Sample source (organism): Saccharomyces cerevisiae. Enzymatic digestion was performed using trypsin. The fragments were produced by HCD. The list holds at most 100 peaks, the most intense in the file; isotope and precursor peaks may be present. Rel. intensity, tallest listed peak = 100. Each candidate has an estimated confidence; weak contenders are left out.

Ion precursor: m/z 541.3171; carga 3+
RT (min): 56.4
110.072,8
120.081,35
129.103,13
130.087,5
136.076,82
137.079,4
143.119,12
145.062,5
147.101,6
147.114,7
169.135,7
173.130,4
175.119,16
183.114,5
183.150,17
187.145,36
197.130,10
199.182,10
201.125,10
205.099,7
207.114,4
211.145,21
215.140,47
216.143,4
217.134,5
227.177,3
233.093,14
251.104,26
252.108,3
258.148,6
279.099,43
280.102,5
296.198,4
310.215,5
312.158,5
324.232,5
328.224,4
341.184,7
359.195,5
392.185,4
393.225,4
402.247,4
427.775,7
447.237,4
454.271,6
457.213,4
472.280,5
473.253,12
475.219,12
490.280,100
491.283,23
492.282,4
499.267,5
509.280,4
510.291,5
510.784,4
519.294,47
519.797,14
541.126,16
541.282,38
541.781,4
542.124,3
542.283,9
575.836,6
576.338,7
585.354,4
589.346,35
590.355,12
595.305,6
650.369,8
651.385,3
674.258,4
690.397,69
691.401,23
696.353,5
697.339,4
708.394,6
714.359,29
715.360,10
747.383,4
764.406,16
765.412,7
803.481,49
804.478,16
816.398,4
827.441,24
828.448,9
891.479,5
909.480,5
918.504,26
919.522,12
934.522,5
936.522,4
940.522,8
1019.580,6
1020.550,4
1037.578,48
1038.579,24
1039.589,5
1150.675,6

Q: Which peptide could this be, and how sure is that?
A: SGITIIPLISQTNHK, probability 99%

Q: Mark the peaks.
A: 147.114 -> y1; 499.267 -> y4; 714.359 -> y6; 827.441 -> y7; 940.522 -> y8; 1037.578 -> y9; 519.294 -> y9²⁺; 1150.675 -> y10; 575.836 -> y10²⁺; 145.062 -> b2; 258.148 -> b3; 359.195 -> b4; 472.280 -> b5; 129.103 -> y1-H2O; 130.087 -> y1-NH3; 696.353 -> y6-H2O; 697.339 -> y6-NH3; 1019.580 -> y9-H2O; 1020.550 -> y9-NH3; 510.291 -> y9-H2O²⁺; 510.784 -> y9-NH3²⁺; 341.184 -> b4-H2O; 454.271 -> b5-H2O; 310.215 -> internal ITI-H2O; 324.232 -> internal IIP; 328.224 -> internal ITI; 110.072 -> immonium H; 519.797 -> y9²⁺ M+1; 576.338 -> y10²⁺ M+1; 715.360 -> y6 M+1; 828.448 -> y7 M+1; 1038.579 -> y9 M+1; 1039.589 -> y9 M+2

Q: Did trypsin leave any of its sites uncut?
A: Missed cleavages: none.